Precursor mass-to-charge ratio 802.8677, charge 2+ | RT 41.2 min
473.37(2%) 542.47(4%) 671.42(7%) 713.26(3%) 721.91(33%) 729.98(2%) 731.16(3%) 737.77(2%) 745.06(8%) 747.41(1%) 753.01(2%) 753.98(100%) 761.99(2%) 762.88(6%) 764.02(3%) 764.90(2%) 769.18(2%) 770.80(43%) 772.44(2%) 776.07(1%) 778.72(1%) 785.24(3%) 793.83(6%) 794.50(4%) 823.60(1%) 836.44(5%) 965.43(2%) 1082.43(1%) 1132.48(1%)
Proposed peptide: (+229.16)-NES(+79.97)EPSEM(+15.99)K(+229.16) - 99%
Mods: a TMT 6/10/11-plex tag on the N-terminus, phosphorylation on S3, oxidation on M8 and a TMT 6/10/11-plex tag on K9
Mass error: +0.1 ppm
Protein match: Rho GTPase-activating protein 32 (Arhgap32, Q811P8)
Residues: 680-688
Order not fixed by the main ion series: N1-E2, S3-E4, P5-E7, M8-K9
Annotated peaks:
m/z 473.37: b2
m/z 542.47: b3-H3PO4
m/z 671.42: b4-H3PO4
m/z 753.98: parent-H3PO4²⁺
m/z 769.18: b4
m/z 793.83: parent-H2O²⁺
m/z 836.44: y5
m/z 1082.43: b7

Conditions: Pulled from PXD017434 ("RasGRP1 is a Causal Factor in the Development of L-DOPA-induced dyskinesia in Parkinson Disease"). organism=Mus musculus. Recorded for this sample: material: striatum; treatment: L-DOPA; extract: phosphopeptide enrichment (Fe-NTA). Protease: trypsin. For these measurements the instrument was Orbitrap Fusion and fragmentation was done by CID. Low-resolution MS/MS; allow 0.5 m/z on fragment masses.